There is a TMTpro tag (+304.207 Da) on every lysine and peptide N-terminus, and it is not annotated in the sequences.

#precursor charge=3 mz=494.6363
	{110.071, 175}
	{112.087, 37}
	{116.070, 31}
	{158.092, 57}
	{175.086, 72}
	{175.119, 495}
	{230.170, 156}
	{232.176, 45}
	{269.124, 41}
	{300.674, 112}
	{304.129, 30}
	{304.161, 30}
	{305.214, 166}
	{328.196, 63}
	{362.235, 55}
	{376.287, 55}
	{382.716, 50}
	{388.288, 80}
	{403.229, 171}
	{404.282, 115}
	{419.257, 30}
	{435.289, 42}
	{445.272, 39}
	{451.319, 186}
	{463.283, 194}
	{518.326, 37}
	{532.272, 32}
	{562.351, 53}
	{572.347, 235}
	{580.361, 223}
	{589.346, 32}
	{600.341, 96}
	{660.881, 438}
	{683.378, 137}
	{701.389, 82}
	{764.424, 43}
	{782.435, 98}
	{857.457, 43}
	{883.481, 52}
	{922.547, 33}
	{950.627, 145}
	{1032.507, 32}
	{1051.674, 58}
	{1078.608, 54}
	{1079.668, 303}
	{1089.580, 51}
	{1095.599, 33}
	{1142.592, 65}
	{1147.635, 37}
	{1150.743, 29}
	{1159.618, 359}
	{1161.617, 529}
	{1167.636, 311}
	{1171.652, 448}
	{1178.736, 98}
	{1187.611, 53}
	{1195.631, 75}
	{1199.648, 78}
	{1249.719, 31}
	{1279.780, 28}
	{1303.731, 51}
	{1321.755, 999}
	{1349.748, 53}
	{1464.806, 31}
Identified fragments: R-NH3 immonium = 112.087, y1-NH3 = 158.092, y1 = 175.119, y2 = 304.161, cleaved tag = 305.214, a1 = 376.287, y3 = 403.229, b1 = 404.282, b2 = 518.326, y4 = 532.272, b3 = 950.627, a4 = 1051.674, y6 = 1078.608, b4 = 1079.668, a5 = 1150.743, b5 = 1178.736
Proposed peptide: VNKEVER
Match confidence: near certain
Formula: C52[13C]14H114N14[15N]4O19; Monoisotopic mass: 1480.8859 Da; Error: +0.8 ppm; Share of listed intensity explained: 23%; Backbone bonds with an ion: 6 of 6; Protein match: Glutamine amidotransferase-like class 1 domain-containing protein 3, mitochondrial (Gatd3, Q9D172); Neutral mass: 1480.887 Da; Order taken from the database: none

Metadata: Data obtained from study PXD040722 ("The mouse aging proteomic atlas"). Species sampled: Mus musculus. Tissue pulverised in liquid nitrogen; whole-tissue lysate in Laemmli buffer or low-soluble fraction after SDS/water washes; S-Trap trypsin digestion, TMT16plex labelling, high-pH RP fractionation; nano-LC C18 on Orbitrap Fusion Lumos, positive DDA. Experimental condition: strain: C57BL/6J; genotype: wild type; mixed in run: ages 6, 15, 24 and 30 months. The proteins underwent trypsin digestion. Spectrometer: Orbitrap Fusion Lumos.